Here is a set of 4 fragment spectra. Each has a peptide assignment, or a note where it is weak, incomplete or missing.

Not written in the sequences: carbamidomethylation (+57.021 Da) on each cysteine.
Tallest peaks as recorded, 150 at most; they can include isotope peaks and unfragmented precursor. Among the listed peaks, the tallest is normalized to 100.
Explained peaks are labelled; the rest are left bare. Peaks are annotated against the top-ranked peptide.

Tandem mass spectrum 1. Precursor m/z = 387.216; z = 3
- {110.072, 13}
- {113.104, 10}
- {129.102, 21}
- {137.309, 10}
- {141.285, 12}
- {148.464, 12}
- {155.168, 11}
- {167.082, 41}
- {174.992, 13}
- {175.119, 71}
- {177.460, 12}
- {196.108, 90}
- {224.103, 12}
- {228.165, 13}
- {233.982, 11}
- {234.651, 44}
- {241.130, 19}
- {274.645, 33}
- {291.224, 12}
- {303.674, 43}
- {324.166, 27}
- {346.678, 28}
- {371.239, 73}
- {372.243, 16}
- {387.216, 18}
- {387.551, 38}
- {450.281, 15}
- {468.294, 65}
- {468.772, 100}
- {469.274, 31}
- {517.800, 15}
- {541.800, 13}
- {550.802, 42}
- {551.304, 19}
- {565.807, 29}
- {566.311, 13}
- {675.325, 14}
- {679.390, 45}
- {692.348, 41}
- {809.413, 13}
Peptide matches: unidentified

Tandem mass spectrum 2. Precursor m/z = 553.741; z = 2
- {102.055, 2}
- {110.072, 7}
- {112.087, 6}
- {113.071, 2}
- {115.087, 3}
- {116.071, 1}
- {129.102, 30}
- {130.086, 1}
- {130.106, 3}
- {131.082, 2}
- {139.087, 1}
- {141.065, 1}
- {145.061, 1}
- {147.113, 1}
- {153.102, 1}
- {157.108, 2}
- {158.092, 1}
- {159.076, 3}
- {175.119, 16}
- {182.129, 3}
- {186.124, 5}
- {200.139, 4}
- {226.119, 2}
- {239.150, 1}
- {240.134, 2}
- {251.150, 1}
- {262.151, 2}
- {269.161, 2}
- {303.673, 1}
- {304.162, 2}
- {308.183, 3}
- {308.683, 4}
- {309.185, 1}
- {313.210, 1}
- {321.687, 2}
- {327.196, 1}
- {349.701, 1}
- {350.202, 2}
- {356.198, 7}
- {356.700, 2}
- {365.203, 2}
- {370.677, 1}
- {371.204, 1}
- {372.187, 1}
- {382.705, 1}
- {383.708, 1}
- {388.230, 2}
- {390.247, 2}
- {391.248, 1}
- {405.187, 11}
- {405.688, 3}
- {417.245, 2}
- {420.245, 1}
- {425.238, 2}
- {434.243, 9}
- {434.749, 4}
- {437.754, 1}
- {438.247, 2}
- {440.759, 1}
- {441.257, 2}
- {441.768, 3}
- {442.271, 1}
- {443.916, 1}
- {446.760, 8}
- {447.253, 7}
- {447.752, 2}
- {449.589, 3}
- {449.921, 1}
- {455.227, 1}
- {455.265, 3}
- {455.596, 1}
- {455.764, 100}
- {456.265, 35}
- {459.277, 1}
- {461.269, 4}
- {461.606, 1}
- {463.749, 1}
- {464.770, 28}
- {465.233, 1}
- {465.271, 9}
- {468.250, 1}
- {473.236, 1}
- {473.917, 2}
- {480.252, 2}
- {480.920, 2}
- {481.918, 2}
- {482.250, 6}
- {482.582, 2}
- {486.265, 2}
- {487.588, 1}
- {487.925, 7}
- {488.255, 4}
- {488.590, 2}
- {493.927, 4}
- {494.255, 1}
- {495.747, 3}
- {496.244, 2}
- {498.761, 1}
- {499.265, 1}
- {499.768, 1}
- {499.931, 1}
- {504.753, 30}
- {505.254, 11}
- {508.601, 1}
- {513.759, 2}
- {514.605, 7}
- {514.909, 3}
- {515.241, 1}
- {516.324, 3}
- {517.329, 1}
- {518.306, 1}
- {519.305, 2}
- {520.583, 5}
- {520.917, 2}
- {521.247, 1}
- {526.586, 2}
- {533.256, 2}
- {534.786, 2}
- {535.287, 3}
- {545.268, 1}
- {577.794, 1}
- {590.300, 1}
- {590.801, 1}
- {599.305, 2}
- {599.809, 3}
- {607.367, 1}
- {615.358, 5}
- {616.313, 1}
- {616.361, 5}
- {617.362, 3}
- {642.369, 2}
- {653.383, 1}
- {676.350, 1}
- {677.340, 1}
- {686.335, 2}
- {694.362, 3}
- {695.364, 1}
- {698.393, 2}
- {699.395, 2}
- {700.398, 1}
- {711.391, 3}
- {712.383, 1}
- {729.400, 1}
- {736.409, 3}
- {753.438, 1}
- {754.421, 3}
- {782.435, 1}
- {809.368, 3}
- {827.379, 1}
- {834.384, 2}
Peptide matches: no peptide assigned

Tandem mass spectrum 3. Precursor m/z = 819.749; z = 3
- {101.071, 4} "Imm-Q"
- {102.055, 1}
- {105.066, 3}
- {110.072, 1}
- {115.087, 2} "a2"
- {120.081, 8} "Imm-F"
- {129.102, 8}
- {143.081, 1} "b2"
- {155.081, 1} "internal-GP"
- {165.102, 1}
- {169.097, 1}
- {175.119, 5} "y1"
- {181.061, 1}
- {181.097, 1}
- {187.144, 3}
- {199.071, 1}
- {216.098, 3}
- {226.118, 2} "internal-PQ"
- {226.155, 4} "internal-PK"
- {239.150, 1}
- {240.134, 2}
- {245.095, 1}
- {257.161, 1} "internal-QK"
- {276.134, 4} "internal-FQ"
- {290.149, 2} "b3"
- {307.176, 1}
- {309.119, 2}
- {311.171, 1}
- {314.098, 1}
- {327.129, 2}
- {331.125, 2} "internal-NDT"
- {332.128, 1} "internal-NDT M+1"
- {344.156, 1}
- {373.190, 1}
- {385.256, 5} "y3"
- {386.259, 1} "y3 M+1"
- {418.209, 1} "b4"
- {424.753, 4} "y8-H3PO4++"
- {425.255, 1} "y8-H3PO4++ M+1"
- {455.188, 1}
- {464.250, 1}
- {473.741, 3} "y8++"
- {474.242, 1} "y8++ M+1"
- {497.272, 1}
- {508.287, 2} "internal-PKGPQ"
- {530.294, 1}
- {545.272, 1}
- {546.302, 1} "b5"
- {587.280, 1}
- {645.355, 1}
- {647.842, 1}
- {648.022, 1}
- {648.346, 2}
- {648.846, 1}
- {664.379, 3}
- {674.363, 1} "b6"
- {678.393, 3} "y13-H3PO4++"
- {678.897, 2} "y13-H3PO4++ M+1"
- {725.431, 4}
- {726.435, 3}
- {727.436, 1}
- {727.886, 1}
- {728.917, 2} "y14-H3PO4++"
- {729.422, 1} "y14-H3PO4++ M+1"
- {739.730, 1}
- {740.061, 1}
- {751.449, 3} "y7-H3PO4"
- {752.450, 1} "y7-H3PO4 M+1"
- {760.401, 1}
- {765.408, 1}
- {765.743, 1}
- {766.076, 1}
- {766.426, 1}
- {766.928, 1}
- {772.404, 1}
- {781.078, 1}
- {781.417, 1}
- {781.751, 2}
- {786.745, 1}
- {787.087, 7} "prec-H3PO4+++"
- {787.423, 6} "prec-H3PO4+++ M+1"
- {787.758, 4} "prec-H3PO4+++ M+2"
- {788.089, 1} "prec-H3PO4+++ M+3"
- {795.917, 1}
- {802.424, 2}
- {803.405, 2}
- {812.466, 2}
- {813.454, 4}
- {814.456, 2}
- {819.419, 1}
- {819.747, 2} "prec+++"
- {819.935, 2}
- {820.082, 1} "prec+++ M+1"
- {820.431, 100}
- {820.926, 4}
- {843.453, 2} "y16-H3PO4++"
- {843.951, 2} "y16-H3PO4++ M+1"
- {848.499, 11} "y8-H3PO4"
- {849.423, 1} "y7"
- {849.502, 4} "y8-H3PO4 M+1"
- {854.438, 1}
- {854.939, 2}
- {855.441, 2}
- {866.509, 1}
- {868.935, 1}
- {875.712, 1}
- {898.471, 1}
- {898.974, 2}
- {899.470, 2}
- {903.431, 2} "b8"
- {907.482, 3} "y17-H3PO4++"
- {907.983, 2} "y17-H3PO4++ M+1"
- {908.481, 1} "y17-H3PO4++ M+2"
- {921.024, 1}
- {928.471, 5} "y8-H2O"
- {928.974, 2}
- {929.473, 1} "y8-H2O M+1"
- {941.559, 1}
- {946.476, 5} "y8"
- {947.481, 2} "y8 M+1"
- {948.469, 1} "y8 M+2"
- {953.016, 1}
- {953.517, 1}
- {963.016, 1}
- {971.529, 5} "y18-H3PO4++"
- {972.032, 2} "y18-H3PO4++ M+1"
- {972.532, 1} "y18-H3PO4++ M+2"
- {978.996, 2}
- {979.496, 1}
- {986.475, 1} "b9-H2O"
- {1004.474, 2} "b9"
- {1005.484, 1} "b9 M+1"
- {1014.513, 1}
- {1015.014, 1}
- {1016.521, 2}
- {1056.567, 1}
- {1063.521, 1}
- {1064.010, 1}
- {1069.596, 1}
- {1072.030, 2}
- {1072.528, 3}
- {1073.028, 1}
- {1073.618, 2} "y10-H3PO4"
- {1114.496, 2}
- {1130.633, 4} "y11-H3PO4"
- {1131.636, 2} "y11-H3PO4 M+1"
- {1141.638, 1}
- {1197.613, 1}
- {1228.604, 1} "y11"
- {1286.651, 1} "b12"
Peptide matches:
1. AAFQKQNDTPKGPQPPTVS(ph)PIR, probability 0.85
2. AAFQKQNDTPKGPQPPT(ph)VSPIR, probability 0.10
Modifications: phosphorylation on S19

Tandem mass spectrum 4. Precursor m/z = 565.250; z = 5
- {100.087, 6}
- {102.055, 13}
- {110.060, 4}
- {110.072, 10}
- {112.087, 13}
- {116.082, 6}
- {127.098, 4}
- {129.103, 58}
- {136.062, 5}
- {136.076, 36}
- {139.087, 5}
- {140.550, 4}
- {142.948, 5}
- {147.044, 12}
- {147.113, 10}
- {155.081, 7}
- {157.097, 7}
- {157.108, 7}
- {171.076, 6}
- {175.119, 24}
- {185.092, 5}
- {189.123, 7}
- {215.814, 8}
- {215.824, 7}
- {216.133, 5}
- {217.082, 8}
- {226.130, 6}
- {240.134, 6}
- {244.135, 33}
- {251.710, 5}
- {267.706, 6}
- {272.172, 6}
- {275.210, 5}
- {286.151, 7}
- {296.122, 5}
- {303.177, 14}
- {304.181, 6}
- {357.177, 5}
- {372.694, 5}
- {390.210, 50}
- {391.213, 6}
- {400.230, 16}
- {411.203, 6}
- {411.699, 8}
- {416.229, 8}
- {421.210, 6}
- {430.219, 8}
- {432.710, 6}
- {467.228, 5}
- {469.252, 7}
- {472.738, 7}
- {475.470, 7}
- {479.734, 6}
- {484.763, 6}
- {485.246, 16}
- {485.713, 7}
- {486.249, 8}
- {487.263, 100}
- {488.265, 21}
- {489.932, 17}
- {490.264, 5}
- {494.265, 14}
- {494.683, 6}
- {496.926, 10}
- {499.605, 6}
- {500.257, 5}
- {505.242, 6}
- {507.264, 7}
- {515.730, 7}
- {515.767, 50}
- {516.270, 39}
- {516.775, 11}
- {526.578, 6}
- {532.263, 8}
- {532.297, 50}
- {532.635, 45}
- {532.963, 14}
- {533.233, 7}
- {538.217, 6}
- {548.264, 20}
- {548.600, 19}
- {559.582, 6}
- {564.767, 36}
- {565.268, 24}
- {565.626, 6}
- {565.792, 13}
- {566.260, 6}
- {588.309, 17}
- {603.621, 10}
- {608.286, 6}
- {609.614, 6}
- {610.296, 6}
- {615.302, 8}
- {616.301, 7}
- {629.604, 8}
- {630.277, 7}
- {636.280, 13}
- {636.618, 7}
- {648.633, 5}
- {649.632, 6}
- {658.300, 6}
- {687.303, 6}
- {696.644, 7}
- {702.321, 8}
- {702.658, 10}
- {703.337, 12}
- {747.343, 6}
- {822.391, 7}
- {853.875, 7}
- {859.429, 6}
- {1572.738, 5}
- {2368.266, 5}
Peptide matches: no peptide assigned

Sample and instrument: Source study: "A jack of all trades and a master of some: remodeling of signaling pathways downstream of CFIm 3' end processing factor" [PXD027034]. Taxon: Homo sapiens. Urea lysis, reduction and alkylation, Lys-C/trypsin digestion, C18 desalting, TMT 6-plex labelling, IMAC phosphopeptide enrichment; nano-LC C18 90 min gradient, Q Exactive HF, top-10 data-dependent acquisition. These spectra were measured on Q Exactive HF.